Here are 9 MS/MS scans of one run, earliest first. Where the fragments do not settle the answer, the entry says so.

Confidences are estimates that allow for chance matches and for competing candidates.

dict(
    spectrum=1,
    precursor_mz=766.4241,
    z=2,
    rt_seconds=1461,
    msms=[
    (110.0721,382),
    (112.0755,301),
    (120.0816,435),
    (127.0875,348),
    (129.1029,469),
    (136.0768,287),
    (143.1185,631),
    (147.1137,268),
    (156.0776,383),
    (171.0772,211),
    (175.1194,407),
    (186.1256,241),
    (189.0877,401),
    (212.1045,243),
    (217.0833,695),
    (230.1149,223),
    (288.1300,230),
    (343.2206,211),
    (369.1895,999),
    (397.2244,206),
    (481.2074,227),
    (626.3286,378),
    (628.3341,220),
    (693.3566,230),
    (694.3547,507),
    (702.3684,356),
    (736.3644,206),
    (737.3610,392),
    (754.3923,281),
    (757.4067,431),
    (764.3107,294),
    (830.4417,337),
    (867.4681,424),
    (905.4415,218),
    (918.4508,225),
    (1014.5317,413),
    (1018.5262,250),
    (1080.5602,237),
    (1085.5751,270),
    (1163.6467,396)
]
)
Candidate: RPDPIDWSLK(me)YK (prob. 40%)
Assigned peaks: y(1)-H2O = 129.10; immonium Y = 136.08; y(1) = 147.11; b(3) = 369.19; b(11)²⁺ = 693.36; b(6) = 694.35; prec-H2O²⁺ = 757.41; b(9) = 1080.56; y(9) = 1163.65

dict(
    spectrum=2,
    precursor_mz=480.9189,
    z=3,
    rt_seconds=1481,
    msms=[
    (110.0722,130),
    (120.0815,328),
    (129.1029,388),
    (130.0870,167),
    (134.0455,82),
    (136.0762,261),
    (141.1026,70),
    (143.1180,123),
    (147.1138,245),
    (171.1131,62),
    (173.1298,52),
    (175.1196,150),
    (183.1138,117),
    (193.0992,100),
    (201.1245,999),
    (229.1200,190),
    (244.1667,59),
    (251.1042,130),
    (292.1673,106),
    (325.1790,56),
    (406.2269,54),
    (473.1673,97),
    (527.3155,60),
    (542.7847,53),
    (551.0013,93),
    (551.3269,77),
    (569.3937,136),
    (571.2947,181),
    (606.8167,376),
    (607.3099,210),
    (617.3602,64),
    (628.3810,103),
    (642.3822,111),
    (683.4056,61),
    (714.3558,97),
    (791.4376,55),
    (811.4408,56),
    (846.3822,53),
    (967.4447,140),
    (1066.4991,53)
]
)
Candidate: DLAGC(cam)IH(cam)GLSNVK (prob. 75%)
Assigned peaks: immonium H = 110.07; y(1)-H2O = 129.10; y(1)-NH3 = 130.09; internal-GL-CO = 143.12; y(1) = 147.11; internal-GL = 171.11; a(2) = 201.12; b(2) = 229.12; y(7)²⁺ = 406.23; y(9)²⁺ = 542.78; y(10)²⁺ = 571.29; y(11)²⁺ = 606.82; y(6) = 617.36; y(7) = 811.44

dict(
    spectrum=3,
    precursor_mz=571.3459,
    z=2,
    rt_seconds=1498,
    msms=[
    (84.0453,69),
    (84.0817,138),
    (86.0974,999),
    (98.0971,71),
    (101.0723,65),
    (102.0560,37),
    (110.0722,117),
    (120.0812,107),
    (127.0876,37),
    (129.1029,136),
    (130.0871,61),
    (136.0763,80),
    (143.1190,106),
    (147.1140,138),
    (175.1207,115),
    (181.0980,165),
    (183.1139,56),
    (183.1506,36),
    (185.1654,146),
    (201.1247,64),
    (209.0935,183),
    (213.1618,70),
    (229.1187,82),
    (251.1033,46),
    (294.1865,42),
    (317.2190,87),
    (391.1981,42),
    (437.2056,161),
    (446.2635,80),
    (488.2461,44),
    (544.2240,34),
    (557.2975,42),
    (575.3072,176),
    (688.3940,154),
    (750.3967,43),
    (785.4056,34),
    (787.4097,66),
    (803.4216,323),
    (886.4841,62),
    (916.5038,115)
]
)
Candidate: K(me)LVWIPSER (prob. 70%)
Assigned peaks: immonium E-H2O = 84.05; immonium L/I = 86.10; immonium E = 102.06; y(1) = 175.12; y(3) = 391.20; y(4) = 488.25; y(6) = 787.41; y(7) = 886.48

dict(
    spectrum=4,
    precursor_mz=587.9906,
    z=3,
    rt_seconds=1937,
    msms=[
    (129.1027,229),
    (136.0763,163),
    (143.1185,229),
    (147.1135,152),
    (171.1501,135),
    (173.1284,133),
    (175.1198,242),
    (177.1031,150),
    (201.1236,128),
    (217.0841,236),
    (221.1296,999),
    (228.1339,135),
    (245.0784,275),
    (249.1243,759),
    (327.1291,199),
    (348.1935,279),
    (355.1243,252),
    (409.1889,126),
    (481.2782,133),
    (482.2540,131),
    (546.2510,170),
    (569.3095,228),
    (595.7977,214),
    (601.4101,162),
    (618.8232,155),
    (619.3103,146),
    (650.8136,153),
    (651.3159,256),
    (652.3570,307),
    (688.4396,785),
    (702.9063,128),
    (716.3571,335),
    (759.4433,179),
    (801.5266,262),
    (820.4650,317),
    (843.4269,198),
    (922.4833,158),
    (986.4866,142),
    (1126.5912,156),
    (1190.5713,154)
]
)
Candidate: DELTK(me)NQVSLTC(cam)LVK (prob. 35%)
Assigned peaks: y(1)-H2O = 129.10; y(1) = 147.11; a(2) = 217.08; b(2) = 245.08; y(12)²⁺ = 702.91; y(13)²⁺ = 759.44; y(7) = 820.47; b(7) = 843.43

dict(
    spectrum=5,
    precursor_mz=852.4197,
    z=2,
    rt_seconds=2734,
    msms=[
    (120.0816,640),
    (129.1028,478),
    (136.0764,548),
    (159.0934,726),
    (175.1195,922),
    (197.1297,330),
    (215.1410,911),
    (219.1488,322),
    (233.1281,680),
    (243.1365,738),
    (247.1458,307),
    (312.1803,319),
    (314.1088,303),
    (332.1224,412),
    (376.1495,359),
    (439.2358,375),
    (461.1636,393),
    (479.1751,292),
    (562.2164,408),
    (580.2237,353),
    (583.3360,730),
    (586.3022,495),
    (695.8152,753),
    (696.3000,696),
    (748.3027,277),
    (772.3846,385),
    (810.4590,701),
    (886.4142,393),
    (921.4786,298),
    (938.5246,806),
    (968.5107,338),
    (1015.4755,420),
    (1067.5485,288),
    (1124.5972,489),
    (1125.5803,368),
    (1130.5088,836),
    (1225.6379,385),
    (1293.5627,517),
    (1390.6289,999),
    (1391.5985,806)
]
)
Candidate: (fo)-FSSETWQNLGTLHR (prob. 90%)
Elemental formula: C75H110N22O24
Intensity explained: 39%
From protein: Putative protein-lysine deacylase ABHD14B (ABHD14B, Q96IU4)
Assigned peaks: immonium F = 120.08; immonium W = 159.09; y(1) = 175.12; y(2) = 312.18; b(3)-H2O = 332.12; b(4)-H2O = 461.16; b(4) = 479.18; b(5)-H2O = 562.22; b(5) = 580.22; y(5) = 583.34; b(6)-H2O = 748.30; y(7) = 810.46; y(8)-NH3 = 921.48; y(8) = 938.52; y(9) = 1124.60; y(10) = 1225.64

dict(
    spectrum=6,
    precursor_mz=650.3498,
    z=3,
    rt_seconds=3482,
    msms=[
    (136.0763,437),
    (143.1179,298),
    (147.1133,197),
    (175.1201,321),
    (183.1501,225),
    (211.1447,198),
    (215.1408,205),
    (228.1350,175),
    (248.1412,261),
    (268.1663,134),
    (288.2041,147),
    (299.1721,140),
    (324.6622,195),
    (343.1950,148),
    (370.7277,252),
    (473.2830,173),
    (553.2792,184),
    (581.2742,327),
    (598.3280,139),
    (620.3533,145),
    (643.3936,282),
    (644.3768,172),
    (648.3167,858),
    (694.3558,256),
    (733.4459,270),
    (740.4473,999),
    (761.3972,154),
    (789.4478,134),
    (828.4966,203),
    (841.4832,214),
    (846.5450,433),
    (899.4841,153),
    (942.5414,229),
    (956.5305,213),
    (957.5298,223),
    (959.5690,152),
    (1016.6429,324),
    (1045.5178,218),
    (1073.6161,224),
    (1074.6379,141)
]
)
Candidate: (cam)-AFTGFIVEADTPGIQIGR (prob. 35%)
Assigned peaks: y(1) = 175.12; a(2) = 248.14; internal-PGI = 268.17; internal-GIQ = 299.17; y(7)²⁺ = 370.73; y(4) = 473.28; a(5) = 553.28; b(5) = 581.27; y(6) = 643.39; b(6) = 694.36; y(7) = 740.45; y(8) = 841.48; y(9) = 956.53; y(9) isotope = 957.53

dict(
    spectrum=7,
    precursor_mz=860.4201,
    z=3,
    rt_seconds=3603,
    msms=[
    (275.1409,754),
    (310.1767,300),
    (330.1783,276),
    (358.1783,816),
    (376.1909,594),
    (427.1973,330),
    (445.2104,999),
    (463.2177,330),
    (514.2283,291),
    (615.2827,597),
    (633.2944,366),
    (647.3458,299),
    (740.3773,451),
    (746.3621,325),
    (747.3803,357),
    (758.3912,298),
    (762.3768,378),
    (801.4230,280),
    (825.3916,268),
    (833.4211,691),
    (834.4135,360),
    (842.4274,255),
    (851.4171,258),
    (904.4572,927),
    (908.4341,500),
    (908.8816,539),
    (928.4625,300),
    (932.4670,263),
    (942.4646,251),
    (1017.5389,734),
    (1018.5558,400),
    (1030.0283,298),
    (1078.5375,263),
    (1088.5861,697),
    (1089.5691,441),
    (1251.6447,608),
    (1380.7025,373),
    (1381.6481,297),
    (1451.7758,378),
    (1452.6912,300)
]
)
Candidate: (fo)-VFTSSTISGGYAEYALAADHTVYK (prob. 90%)
Elemental formula: C117H171N27O39
Intensity explained: 57%
From protein: Quinone oxidoreductase (CRYZ, Q08257)
Assigned peaks: b(2) = 275.14; y(2) = 310.18; b(3)-H2O = 358.18; b(3) = 376.19; b(4)-H2O = 445.21; b(4) = 463.22; b(6)-H2O = 633.29; y(5) = 647.35; b(7)-H2O = 746.36; y(6) = 762.38; y(7) = 833.42; b(8) = 851.42; y(8) = 904.46; b(9) = 908.43; y(9) = 1017.54; y(10) = 1088.59; y(11) = 1251.64; y(12) = 1380.70

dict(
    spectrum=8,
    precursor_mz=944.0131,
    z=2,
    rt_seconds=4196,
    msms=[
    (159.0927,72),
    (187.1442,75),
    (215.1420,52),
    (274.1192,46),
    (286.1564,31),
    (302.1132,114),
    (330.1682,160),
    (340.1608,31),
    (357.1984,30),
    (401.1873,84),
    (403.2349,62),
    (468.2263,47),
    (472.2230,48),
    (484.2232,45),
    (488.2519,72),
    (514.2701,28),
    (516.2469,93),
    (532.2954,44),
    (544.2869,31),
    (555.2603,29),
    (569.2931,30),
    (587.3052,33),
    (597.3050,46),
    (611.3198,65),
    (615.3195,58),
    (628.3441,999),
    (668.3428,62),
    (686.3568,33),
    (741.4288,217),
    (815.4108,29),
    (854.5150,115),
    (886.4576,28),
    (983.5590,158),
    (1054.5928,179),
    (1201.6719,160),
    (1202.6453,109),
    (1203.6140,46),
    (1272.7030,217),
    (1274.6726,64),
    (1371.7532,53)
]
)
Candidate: no peptide assigned

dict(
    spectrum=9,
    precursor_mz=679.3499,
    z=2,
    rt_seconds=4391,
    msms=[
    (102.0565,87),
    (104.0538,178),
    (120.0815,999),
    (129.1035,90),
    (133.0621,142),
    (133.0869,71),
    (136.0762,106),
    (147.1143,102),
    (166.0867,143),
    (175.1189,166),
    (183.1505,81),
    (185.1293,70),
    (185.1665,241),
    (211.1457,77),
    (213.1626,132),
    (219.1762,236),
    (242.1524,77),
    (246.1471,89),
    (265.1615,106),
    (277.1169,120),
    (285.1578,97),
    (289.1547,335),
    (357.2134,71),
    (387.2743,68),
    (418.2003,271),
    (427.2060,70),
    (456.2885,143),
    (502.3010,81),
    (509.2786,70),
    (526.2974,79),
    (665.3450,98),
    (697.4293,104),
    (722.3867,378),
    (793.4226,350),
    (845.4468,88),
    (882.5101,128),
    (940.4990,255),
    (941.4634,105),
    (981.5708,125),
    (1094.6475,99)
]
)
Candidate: (fo)-LFEFAGYDVLR (prob. 85%)
Elemental formula: C65H92N14O18
Intensity explained: 55%
From protein: Arginine--tRNA ligase, cytoplasmic (RARS1, P54136)
Assigned peaks: immonium E = 102.06; immonium F = 120.08; immonium Y = 136.08; y(1) = 175.12; internal-VL-CO = 185.17; internal-VL = 213.16; b(2) = 289.15; y(3) = 387.27; b(3) = 418.20; y(4) = 502.30; y(6) = 722.39; y(7) = 793.42; y(8) = 940.50

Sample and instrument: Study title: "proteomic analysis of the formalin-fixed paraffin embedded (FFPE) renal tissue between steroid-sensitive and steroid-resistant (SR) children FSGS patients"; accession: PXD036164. Sample species: Homo sapiens. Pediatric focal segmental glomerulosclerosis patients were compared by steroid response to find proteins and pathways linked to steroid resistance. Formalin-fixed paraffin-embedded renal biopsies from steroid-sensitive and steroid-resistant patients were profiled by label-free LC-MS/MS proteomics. The digesting enzyme was trypsin. MS instrument: Q Exactive HF | fragmentation: HCD.